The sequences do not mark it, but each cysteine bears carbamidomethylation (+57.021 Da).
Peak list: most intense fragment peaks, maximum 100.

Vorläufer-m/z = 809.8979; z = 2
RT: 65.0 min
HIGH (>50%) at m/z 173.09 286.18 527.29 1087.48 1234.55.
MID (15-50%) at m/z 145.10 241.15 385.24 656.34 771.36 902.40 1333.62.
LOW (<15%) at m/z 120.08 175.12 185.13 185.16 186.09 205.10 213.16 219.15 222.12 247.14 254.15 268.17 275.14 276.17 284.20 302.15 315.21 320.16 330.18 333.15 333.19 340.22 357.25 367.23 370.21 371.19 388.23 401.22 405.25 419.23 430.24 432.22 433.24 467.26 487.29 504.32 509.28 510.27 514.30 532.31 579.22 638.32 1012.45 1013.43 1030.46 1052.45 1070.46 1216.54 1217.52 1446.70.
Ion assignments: 175.12: y1 +R, 276.17: y2 +T, 430.24: y4 +PG, 527.29: y5 +P, 656.34: y6 +E, 771.36: y7 +D, 902.40: y8 +M, 1030.46: y9 +Q, 1087.48: y10 +G, 1234.55: y11 +F, 1333.62: y12 +V, 1446.70: y13 +L, 173.09: b2 +TA, 286.18: b3 +L, 385.24: b4 +V, 532.31: b5 +F, 509.28: y5-H2O, 510.27: y5-NH3, 638.32: y6-H2O, 1012.45: y9-H2O, 1013.43: y9-NH3, 1070.46: y10-NH3, 1216.54: y11-H2O, 1217.52: y11-NH3, 268.17: b3-H2O, 367.23: b4-H2O, 514.30: b5-H2O, 145.10: a2, 357.25: a4, 504.32: a5, 185.13: internal-AL, 185.16: internal-LV-CO, 186.09: internal-GQ, 205.10: internal-FG, 213.16: internal-LV, 219.15: internal-VF-CO, 247.14: internal-VF, 284.20: internal-ALV, 432.22: internal-VFGQ, 120.08: immonium F
Top hit: TALVFGQMDEPPGTR 99%
Mods: none
Molecular formula: C70H111N19O23S
Theoretical neutral mass: 1617.7821 Da
Mass error: -0.5 ppm
Explained intensity: 91%
Bonds covered: 12 of 14
Residues whose order the peaks leave open: T1-A2, P12-G13

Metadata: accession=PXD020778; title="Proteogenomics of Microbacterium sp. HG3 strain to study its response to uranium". Organism: Microbacterium sp. The study examines the proteome of Microbacterium sp. HG3 exposed to 10 µM uranyl nitrate compared with unexposed control cultures. Samples were taken 30 min, 4 h and 24 h after exposure, and spectra were searched against a protein database derived from the strain's complete genome. Experimental condition: strain: HG3. Digestion was done with trypsin. MS instrument: Q Exactive HF.